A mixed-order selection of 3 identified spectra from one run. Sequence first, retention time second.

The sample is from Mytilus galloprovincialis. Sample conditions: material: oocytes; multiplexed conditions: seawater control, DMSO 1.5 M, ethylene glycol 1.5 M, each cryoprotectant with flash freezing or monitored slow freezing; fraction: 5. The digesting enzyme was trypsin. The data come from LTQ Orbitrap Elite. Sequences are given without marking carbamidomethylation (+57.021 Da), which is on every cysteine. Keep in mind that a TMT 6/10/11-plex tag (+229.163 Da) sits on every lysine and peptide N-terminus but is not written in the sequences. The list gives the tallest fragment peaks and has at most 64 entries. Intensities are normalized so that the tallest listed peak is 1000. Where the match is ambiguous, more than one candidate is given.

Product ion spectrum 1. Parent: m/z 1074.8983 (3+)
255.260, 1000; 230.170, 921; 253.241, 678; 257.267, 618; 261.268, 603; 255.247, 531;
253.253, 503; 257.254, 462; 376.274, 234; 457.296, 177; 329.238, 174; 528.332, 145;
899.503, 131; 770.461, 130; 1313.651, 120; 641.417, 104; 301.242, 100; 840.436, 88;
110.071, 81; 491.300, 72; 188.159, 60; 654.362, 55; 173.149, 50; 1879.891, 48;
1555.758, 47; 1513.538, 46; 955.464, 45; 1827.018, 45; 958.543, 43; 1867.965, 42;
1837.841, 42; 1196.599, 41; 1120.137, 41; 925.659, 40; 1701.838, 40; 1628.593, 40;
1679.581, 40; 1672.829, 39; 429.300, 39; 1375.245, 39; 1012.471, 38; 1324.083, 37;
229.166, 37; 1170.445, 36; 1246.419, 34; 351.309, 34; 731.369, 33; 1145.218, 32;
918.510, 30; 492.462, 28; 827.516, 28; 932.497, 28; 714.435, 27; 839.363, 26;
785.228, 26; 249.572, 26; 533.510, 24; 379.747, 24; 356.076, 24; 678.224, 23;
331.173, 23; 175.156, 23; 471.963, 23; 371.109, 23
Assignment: VQALEEANNDLENKIQDWYDK (confident, 99%)
Peak labels:
m/z 230.170: cleaved tag
m/z 376.274: y1
m/z 457.296: b2
m/z 329.238: b1
m/z 528.332: b3
m/z 899.503: b6
m/z 770.461: b5
m/z 1313.651: b10
m/z 641.417: b4
m/z 301.242: a1
m/z 840.436: y4
m/z 491.300: y2
m/z 654.362: y3
m/z 1555.758: b12
m/z 955.464: y5
m/z 1196.599: y7
m/z 429.300: a2
m/z 714.435: int. LENK
RT: 179.8 min

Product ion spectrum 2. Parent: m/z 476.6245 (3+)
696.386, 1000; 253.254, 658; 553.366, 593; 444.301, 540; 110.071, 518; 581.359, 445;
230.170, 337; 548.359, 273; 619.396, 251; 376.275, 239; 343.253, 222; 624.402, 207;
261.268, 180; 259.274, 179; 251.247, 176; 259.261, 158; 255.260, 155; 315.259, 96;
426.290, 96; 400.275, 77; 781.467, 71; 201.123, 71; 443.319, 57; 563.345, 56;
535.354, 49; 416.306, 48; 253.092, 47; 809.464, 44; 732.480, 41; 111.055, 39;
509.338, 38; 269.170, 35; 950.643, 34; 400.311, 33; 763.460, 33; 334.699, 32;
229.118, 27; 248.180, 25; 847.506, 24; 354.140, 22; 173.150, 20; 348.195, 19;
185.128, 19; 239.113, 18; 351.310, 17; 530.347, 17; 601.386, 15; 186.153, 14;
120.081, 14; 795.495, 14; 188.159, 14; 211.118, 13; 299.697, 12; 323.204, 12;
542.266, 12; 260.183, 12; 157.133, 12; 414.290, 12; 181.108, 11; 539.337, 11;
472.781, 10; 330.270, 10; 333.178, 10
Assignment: ITHDLAATK (confident, 99%)
Peak labels:
m/z 696.386: b4
m/z 553.366: a3
m/z 444.301: b2
m/z 110.071: H immonium
m/z 581.359: b3
m/z 230.170: cleaved tag
m/z 548.359: y3
m/z 619.396: y4
m/z 376.275: y1
m/z 343.253: b1
m/z 315.259: a1
m/z 426.290: b2-H2O
m/z 201.123: int. DL-CO
m/z 563.345: b3-H2O
m/z 416.306: a2
m/z 253.092: int. HD
m/z 809.464: b5
m/z 732.480: y5
m/z 229.118: int. DL
m/z 847.506: y6
m/z 354.140: int. THD
m/z 185.128: int. LA
m/z 239.113: int. TH
m/z 530.347: y3-H2O
m/z 601.386: y4-H2O
m/z 211.118: int. TH-CO
m/z 157.133: int. LA-CO
RT: 82.8 min

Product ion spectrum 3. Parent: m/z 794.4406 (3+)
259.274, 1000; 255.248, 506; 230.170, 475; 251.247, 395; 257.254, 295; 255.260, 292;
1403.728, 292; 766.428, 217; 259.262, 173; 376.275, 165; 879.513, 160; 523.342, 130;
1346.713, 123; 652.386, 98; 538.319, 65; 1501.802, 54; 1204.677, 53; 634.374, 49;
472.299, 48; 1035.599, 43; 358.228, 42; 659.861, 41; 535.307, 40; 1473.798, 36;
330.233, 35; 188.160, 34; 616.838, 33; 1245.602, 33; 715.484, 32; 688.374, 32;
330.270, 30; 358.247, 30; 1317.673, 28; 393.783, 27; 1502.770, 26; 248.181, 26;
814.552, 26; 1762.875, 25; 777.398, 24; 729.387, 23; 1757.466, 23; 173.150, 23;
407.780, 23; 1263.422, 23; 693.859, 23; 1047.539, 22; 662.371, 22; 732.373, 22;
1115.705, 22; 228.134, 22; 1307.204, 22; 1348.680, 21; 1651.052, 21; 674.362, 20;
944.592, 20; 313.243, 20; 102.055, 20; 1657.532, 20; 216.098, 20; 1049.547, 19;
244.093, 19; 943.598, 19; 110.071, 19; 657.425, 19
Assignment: QKVECENGVLNEFK (confident, 99%)
Peak labels:
m/z 230.170: cleaved tag
m/z 1403.728: b8
m/z 766.428: y4
m/z 376.275: y1
m/z 879.513: y5
m/z 523.342: y2
m/z 1346.713: b7
m/z 652.386: y3
m/z 634.374: y3-H2O
m/z 472.299: b4++
m/z 1035.599: y7
m/z 358.228: b1
m/z 330.233: a1
m/z 616.838: b6++
m/z 715.484: b2
m/z 358.247: b2++
m/z 814.552: b3
m/z 407.780: b3++
m/z 693.859: b8-NH3++
m/z 102.055: E immonium
m/z 943.598: b4
RT: 109.7 min